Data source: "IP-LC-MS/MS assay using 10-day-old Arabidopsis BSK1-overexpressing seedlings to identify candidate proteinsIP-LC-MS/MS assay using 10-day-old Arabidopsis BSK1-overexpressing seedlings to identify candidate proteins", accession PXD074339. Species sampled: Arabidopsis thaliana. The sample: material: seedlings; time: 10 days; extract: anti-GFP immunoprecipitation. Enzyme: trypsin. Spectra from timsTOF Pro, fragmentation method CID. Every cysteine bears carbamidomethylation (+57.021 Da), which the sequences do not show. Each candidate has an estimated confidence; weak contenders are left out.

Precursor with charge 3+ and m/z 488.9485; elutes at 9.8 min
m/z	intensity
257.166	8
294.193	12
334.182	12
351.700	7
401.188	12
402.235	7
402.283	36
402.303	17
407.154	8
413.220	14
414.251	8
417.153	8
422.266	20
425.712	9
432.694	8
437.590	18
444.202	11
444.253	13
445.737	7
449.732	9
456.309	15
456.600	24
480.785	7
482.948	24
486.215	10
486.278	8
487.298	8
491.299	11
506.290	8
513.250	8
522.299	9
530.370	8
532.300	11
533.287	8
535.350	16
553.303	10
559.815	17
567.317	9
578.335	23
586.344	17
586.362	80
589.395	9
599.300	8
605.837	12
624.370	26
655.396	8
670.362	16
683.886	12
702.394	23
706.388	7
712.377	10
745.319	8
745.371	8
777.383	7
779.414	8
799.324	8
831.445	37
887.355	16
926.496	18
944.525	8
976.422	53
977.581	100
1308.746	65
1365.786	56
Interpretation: VGHKVLEDGQKVR (0.99)
Mods: none | Chemical formula: C63H109N21O19 | Calculated mass: 1463.8209 Da | Bonds covered: 9 of 12 | Neutral mass: 1463.824 Da | Order not fixed by the main ion series: G9-Q10, K11-R13
Ions assigned:
402.28  y3
294.19  y5++
702.39  y6
351.70  y6++
831.45  y7
944.53  y8
522.30  y9++
586.34  y10++
1308.75  y11
1365.79  y12
257.17  y2-NH3
926.50  y8-H2O
482.95  parent-H2O+++